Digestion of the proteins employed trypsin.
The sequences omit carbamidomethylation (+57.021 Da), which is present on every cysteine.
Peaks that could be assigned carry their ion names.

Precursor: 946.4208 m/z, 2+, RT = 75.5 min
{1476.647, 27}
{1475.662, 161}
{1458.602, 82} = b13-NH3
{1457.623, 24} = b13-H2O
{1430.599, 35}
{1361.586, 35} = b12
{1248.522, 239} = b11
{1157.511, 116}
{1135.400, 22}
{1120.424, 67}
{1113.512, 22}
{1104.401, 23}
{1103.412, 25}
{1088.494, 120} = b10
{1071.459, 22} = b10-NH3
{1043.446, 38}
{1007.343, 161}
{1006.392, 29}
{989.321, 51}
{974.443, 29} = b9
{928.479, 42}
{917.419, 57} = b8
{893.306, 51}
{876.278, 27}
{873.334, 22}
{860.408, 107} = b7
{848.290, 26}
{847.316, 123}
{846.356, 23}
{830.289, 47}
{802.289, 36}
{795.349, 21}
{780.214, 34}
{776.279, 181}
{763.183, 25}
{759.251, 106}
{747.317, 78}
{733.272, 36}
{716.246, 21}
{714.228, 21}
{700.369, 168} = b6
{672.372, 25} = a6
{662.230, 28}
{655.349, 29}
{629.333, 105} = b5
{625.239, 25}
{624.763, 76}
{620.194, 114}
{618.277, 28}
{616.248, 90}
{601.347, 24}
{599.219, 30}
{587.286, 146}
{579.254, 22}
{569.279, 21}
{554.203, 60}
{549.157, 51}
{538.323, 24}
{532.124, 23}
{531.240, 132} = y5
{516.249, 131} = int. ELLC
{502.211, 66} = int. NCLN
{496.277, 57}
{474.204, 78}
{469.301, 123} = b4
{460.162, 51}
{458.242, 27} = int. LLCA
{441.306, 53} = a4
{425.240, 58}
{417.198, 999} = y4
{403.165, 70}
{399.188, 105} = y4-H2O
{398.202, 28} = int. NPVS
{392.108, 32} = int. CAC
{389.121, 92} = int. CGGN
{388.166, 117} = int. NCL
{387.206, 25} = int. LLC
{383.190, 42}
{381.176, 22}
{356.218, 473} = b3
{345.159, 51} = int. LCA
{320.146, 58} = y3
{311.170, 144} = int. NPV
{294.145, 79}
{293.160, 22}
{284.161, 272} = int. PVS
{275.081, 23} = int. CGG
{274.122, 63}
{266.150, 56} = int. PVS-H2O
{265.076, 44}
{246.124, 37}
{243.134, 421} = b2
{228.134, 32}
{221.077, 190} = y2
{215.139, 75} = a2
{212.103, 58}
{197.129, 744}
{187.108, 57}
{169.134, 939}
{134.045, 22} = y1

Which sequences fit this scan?
IELLCACGGNCLNPVSD
Probability correct: 99%

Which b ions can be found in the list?
b2, b3, b4, b5, b6, b7, b8, b9, b10, b11 and b12.

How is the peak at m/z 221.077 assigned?
The annotation at m/z 221.077 is y2, which stands for the last 2 residues (SD), charge 1+.

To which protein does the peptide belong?
Uncharacterized protein (SMACR_07978, A0A8S8ZTL5), residues 214 to 230.